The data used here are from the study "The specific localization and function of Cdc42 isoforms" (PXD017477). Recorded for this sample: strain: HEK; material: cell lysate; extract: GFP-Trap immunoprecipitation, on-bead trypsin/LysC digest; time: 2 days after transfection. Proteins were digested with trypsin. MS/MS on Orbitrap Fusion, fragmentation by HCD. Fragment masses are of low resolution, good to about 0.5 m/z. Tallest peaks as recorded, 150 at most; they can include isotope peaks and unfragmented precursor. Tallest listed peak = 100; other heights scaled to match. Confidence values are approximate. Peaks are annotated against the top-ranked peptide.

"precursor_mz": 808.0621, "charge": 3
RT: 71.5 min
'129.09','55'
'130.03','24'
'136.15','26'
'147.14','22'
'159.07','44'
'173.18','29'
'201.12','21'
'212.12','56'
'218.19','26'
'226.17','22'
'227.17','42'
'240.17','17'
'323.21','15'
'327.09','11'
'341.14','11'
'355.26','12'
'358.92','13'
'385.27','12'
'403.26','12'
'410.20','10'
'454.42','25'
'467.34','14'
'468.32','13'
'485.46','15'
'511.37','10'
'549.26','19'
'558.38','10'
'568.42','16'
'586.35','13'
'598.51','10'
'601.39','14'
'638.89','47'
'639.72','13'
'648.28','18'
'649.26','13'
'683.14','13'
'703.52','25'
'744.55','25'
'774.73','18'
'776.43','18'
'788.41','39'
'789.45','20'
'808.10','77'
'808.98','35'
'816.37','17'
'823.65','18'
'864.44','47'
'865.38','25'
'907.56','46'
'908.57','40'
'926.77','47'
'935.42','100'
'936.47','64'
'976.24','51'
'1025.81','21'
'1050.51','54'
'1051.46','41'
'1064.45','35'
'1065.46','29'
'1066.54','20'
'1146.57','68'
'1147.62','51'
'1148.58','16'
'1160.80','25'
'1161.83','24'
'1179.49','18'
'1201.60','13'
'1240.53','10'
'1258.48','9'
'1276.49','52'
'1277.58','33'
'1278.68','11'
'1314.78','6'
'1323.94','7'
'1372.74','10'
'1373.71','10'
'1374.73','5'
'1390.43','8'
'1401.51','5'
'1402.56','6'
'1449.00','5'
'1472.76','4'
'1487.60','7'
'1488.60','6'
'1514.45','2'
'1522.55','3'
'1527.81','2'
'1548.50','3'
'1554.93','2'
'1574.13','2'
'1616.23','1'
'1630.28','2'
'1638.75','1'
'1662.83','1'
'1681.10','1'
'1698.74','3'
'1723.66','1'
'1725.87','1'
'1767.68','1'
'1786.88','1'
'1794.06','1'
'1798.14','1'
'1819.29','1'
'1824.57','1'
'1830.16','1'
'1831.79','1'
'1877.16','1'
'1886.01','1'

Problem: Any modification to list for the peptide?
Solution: No reportable modification.

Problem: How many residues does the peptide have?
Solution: 21 residues in total.

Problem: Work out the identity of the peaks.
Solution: 147.14 [y1], 218.19 [y2], 549.26 [y5], 648.28 [y6], 864.44 [y8], 1050.51 [y9], 1179.49 [y10], 1276.49 [y11], 638.89 [y11(2+)], 1390.43 [y12], 1487.60 [y13], 744.55 [y13(2+)], 568.42 [b5], 788.41 [b7], 935.42 [b8], 1146.57 [b10], 1372.74 [b12], 823.65 [b14(2+)], 129.09 [y1-H2O], 201.12 [y2-NH3], 1258.48 [y11-H2O], 355.26 [a3], 136.15 [imm Y], 159.07 [imm W], 789.45 [b7 isotope], 865.38 [y8 isotope], 936.47 [b8 isotope], 1051.46 [y9 isotope], 1147.62 [b10 isotope], 1277.58 [y11 isotope], 1488.60 [y13 isotope]

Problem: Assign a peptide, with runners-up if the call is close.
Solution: IRLGQYGFPNPEWSEVSEDAK
Estimated confidence: near certain
Lower-ranked matches: none close

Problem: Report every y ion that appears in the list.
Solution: y1, y2, y5, y6, y8, y9, y10, y11, y12 and y13.